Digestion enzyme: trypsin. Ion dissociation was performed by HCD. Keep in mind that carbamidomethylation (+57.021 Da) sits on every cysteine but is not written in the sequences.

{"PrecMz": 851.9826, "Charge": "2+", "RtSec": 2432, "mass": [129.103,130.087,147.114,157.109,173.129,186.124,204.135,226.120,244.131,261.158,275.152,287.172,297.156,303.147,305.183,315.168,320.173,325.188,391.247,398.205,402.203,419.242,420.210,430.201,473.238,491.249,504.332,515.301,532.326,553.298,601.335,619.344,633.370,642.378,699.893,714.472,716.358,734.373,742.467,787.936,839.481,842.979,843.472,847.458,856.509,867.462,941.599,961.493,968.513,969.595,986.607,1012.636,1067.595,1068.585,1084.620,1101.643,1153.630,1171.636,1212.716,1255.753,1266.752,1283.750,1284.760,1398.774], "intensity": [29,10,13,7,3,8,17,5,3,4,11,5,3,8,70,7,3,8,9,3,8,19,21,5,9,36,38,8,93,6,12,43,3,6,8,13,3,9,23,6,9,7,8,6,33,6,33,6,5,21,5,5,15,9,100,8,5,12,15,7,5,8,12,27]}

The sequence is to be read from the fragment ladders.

The precursor at m/z 851.9826, charge 2+, has a neutral mass of 1701.951 Da.

y ions in order from the C-terminus, measured from water plus a proton (19.018):
y1 147.114: +128.096 = K
y2 204.135: +57.021 = G
y3 305.183: +101.048 = T
y4 420.210: +115.027 = D
y5 491.249: +71.039 = A
y6 619.344: +128.095 = K
y7 734.373: +115.029 = D
y8 847.458: +113.085 = L/I
y9 961.493: +114.035 = N
y11 1171.636: +210.143 = a gap consistent with L/I + P
Gap from the last y ion to MH+: 531.32 = a gap, left open

b ions, from the N-terminus, starting at a proton (1.007):
b2 320.173: +319.166 = a gap consistent with R + Y
b3 419.242: +99.069 = V
b4 532.326: +113.084 = L/I
b6 742.467: +210.141 = a gap consistent with L/I + P
b7 856.509: +114.042 = N
b8 969.595: +113.086 = L/I
b9 1084.620: +115.025 = D
b10 1212.716: +128.096 = K
b11 1283.750: +71.034 = A
b12 1398.774: +115.024 = D
What remains between the final b ion and the whole peptide (MH+, less water)? 286.17 = a gap, left open

Reading, N- to C-terminus: <gap 319.166>VL<gap 210.141>NLDKADTGK (unresolved stretches are given as masses). Each L may be isoleucine.

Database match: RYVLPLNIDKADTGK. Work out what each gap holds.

The gap of 319.166 is RY, calculated 319.164.
The gap of 210.141 is PL, calculated 210.137.
Calculated mass 1701.941 Da; observed 1701.951 Da.

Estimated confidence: very high, 99%
Ion assignments:
129.103: y1-18
130.087: y1-17
147.114: y1
186.124: y2-18
204.135: y2
244.131: int DK
287.172: y3-18
303.147: b2-17
305.183: y3
315.168: int DKA
320.173: b2
325.188: int PLN
391.247: a3
402.203: y4-18
419.242: b3
420.210: y4
473.238: y5-18
491.249: y5
504.332: a4
515.301: b4-17
532.326: b4
553.298: int PLNID
601.335: y6-18
619.344: y6
633.370: b11-18^2
642.378: b11^2
699.893: b12^2
714.472: a6
716.358: y7-18
734.373: y7
742.467: b6
839.481: b7-17
842.979: p-18^2
843.472: p-17^2
847.458: y8
856.509: b7
941.599: a8
961.493: y9
969.595: b8
1067.595: b9-17
1084.620: b9
1153.630: y11-18
1171.636: y11
1212.716: b10
1255.753: a11
1283.750: b11
1284.760: b11 13C
1398.774: b12